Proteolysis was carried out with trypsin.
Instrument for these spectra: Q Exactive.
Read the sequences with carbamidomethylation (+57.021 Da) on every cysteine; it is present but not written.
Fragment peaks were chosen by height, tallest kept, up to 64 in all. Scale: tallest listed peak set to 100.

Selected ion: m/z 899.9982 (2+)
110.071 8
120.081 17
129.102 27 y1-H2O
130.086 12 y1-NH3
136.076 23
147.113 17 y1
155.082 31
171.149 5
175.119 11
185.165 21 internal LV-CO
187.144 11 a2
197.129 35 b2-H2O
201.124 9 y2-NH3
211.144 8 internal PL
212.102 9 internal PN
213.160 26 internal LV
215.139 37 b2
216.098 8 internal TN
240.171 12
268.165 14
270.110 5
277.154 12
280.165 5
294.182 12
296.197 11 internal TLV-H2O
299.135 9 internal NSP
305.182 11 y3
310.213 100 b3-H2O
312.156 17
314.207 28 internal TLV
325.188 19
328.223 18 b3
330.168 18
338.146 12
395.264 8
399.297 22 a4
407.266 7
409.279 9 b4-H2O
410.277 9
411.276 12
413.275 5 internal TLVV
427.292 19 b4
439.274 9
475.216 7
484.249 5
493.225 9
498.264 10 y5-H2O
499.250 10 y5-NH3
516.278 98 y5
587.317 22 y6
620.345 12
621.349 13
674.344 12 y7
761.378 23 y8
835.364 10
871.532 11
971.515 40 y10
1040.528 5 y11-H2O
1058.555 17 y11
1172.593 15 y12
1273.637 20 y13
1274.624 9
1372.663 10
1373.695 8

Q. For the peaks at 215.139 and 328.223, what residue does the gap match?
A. A residue mass of 113.084, that of leucine or isoleucine (L/I), matches the observed gap of 113.084.

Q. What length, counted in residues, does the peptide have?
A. 18 amino acid residues.

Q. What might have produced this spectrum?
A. LTLVVTNSPLSSAPNSAK
Reliability: very high
Competing matches: -

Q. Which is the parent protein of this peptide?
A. Uncharacterized protein (NCU07192, Q1K5V2), residues 47 to 64.

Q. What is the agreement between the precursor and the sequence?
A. -1.0 ppm, based on a calculated m/z of 899.9991.

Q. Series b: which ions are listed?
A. b2, b3 and b4.

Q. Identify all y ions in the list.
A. y1, y3, y5, y6, y7, y8, y10, y11, y12 and y13.